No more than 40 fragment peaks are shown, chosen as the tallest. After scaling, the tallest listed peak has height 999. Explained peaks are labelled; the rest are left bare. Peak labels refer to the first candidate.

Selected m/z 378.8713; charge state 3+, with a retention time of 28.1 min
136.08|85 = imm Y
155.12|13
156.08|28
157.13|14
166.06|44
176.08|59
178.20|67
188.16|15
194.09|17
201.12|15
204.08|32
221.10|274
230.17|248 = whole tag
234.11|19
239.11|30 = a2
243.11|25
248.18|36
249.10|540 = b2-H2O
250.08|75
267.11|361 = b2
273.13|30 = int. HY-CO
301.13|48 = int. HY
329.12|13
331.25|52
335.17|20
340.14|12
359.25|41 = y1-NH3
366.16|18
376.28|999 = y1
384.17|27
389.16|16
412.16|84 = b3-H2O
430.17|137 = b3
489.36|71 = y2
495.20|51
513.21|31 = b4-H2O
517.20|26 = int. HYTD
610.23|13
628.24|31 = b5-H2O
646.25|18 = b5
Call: EHYTDLK[+229.1629] (confidence 95%)
Calculated monoisotopic mass: 1133.5920 Da
Error: +0.1 ppm
Intensity explained: 74%
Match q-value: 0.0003
Residues the ladder does not order: E1-H2, T4-D5

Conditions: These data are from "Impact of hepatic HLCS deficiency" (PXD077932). Derived from Mus musculus. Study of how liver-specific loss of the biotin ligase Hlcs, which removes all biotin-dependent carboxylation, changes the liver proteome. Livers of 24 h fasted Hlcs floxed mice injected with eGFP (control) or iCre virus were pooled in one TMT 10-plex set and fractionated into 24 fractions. Protease: trypsin. Spectra were acquired by HCD fragmentation; the instrument was Orbitrap Fusion Lumos.